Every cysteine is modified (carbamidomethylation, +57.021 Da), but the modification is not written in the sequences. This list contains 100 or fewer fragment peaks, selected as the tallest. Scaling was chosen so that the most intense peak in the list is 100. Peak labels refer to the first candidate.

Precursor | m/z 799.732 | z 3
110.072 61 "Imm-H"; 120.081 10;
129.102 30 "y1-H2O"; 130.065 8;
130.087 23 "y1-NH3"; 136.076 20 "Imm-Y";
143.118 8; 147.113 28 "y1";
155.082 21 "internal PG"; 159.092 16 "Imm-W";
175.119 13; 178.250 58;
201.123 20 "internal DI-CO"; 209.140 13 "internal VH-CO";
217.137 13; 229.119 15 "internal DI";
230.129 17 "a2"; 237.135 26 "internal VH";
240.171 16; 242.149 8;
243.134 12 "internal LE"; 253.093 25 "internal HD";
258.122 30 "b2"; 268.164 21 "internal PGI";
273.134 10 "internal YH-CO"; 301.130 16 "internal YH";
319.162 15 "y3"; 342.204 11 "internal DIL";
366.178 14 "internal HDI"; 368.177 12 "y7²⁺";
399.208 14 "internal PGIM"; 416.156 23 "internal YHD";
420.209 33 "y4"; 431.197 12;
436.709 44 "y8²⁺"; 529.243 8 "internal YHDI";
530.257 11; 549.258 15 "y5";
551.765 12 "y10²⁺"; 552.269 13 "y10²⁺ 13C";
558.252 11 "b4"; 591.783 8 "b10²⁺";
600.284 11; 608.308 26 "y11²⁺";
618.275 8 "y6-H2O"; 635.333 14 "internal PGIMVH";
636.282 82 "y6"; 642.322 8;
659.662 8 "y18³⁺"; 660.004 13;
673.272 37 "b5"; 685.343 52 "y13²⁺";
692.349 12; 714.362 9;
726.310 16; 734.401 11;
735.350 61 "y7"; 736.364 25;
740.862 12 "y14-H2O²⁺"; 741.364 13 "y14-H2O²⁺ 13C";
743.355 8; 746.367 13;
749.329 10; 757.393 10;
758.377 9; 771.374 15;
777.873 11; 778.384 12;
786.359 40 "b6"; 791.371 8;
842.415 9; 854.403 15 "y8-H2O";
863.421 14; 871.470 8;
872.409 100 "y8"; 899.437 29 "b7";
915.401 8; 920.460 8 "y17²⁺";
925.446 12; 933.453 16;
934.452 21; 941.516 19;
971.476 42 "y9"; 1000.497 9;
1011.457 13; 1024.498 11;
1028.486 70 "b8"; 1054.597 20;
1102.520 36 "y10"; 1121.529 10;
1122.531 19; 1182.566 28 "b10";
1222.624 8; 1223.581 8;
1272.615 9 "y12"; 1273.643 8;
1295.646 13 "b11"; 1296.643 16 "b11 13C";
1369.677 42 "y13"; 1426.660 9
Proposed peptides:
1. WAYHDILEPGIMVHVSETGDK: 90%
Mods: none
Elemental formula: C108H161N27O33S
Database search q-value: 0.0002
Measured neutral mass: 2396.174 Da

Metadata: Organism(s): Moorella thermoacetica ATCC 39073. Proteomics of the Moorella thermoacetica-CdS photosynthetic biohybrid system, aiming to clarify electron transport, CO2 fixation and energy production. Recorded for this sample: strain: ATCC 39073. Proteolysis: trypsin. Peptides were fragmented with HCD and the spectra were recorded on Orbitrap Fusion Lumos.